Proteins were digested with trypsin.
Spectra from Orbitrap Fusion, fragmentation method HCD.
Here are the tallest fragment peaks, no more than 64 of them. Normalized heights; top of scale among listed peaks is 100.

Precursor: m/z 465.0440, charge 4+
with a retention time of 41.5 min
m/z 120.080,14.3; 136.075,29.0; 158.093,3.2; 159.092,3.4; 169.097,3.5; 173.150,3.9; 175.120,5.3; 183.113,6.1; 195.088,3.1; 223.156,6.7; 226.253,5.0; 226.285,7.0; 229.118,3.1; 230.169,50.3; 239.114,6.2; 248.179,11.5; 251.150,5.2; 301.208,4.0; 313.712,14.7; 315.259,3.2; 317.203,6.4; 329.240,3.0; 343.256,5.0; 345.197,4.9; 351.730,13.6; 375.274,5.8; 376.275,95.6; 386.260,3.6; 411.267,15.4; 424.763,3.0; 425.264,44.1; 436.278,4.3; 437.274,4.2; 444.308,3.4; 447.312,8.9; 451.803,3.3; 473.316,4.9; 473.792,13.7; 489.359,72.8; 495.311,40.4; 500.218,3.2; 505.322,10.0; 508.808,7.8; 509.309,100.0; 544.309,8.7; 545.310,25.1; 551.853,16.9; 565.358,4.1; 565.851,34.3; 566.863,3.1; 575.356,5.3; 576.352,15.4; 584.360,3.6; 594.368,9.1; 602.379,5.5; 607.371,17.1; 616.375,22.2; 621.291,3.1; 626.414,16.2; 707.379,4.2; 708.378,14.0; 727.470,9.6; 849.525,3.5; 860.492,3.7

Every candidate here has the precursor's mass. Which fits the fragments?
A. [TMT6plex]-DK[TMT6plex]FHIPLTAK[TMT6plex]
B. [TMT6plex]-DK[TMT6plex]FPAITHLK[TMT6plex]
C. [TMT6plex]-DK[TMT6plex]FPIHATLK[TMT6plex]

B ([TMT6plex]-DK[TMT6plex]FPAITHLK[TMT6plex]).

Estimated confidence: 0.99
What each peak is:
120.080 Imm-F
169.097 PA internal
223.156 HL-CO internal
230.169 tag ion
239.114 TH internal
251.150 HL internal
313.712 y3++
317.203 a1
345.197 b1
351.730 b2++
376.275 y1
425.264 b3++
473.792 b4++
489.359 y2
509.309 b5++
565.851 b6++
607.371 b7-H2O++
616.375 b7++
626.414 y3
727.470 y4
849.525 b3